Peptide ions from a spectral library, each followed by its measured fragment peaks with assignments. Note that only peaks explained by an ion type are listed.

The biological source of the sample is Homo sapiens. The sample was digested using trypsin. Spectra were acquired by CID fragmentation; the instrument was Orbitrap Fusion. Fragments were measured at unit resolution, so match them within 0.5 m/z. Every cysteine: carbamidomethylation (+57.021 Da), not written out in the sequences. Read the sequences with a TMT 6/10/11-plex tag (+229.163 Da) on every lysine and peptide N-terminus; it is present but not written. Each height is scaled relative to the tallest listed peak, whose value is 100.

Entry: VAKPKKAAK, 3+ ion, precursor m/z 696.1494
301.3 9 a_1
329.4 23 b_1
376.4 17 y_1
377.4 4 y_1 isotope
400.3 14 b_2
447.3 13 y_2
518.4 16 y_3
519.4 4 y_3 isotope
563.3 8 y_7(3+)
606.7 11 b_5(2+)
665.8 81 y_6(2+)
729.6 9 a_3
757.6 36 b_3
758.6 18 b_3 isotope
785.0 12 b_6(2+)
844.1 24 y_7(2+)
856.2 21 b_8(2+)
875.7 11 y_4
879.8 100 y_8(2+)
1330.0 13 y_6
1330.9 12 y_6 isotope
Estimated confidence: firm